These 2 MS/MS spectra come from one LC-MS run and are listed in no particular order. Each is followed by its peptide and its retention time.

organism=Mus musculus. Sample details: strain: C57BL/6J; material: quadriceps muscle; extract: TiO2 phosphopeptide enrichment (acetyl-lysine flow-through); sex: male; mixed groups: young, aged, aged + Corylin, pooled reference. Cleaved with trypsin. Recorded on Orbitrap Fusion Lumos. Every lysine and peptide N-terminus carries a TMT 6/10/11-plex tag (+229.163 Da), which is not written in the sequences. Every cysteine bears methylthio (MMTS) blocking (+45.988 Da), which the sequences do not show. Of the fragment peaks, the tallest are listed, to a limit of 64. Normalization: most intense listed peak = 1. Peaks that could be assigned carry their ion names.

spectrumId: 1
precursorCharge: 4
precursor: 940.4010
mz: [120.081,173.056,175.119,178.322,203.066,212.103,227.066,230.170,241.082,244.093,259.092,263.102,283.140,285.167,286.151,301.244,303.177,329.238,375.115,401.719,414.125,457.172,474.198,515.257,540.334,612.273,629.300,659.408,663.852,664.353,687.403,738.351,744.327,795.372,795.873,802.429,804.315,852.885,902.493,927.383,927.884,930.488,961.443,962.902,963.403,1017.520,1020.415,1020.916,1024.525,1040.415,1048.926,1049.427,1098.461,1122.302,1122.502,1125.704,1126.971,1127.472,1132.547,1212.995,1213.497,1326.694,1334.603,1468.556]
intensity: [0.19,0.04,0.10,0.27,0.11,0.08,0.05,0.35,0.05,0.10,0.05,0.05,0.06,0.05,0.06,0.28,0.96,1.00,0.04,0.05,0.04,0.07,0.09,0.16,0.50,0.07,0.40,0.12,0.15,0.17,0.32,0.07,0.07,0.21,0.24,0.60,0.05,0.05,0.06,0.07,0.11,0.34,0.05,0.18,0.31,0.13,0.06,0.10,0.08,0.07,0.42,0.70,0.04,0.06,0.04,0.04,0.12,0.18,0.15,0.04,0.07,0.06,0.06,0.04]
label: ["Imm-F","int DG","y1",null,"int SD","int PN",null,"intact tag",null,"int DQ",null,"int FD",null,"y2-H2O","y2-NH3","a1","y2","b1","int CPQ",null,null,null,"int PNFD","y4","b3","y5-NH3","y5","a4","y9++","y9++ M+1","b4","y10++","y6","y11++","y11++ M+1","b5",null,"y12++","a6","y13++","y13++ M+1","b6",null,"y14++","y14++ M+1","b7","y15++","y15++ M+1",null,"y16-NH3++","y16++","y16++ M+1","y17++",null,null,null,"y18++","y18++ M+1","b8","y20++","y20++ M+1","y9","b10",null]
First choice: VPNFDQSDSDGDGVGDACDNCPQKDNPDQR - high
Elution time: 59.8 minutes

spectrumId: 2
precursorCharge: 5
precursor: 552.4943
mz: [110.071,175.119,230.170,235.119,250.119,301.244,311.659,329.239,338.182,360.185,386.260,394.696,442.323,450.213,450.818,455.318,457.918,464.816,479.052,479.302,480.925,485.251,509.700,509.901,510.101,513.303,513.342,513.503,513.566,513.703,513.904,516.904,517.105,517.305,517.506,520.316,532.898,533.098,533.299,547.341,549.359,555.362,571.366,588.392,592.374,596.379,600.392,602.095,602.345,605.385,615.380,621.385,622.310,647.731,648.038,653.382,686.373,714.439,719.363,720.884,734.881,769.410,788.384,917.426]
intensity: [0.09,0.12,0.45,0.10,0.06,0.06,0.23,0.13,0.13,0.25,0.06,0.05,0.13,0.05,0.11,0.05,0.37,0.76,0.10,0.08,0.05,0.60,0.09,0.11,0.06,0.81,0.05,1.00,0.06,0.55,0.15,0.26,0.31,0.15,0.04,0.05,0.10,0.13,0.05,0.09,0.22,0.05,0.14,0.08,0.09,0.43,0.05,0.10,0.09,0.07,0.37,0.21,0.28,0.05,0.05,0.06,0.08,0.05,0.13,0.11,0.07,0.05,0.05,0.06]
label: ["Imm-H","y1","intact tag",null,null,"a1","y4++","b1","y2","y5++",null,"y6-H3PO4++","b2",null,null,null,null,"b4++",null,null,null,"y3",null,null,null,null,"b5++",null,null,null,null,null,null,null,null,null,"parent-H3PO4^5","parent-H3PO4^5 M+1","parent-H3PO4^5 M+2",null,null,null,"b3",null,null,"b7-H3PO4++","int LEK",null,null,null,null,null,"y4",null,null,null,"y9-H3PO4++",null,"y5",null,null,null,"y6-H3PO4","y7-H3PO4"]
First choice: VLEKPPS(ph)PKES(ph)PHFYR - high
Elution time: 48.7 minutes